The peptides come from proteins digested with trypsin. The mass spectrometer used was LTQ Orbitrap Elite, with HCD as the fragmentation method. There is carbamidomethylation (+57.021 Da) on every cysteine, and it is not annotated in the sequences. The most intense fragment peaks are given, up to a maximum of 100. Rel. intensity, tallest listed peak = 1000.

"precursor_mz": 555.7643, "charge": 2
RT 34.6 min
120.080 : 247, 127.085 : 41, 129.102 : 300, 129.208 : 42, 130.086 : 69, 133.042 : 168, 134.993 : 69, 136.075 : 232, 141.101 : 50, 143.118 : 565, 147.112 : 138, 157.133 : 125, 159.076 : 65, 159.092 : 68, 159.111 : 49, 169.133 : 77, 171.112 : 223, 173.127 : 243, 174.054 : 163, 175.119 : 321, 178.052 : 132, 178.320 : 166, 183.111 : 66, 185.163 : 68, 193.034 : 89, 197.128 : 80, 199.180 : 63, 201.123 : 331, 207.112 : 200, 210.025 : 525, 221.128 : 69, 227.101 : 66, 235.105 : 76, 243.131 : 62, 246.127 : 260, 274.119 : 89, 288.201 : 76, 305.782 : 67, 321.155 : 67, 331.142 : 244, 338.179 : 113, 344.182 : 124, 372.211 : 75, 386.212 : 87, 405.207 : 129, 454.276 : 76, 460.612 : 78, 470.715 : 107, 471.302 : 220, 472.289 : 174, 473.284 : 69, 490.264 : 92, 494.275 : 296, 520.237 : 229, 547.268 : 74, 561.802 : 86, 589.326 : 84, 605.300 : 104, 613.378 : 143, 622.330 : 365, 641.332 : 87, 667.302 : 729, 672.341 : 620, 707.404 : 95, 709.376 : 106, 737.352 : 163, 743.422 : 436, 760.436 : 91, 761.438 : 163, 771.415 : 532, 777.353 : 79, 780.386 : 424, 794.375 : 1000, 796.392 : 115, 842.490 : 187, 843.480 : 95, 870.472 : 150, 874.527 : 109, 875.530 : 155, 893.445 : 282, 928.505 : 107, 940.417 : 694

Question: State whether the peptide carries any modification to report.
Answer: No, none to report.

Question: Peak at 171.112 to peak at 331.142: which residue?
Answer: Spacing 160.030 -> cysteine (C) with carbamidomethylation, residue mass 160.031.

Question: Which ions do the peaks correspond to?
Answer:
175.119	y1
405.207	y3
520.237	y4
667.302	y5
780.386	y6
940.417	y7
470.715	y7++
171.112	b2
331.142	b3
143.118	a2
120.080	immonium F
133.042	immonium C(cam)

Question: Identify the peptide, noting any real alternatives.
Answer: VACIFDTER (99%)

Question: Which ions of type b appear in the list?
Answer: b2 and b3.

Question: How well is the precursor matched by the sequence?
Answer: Since the calculated m/z is 555.7660, the error works out to -3.1 ppm.

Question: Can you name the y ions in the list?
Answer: y1, y3, y4, y5, y6 and y7.

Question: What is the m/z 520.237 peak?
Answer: The ion y4 accounts for m/z 520.237: the last 4 residues (DTER), charge 1+.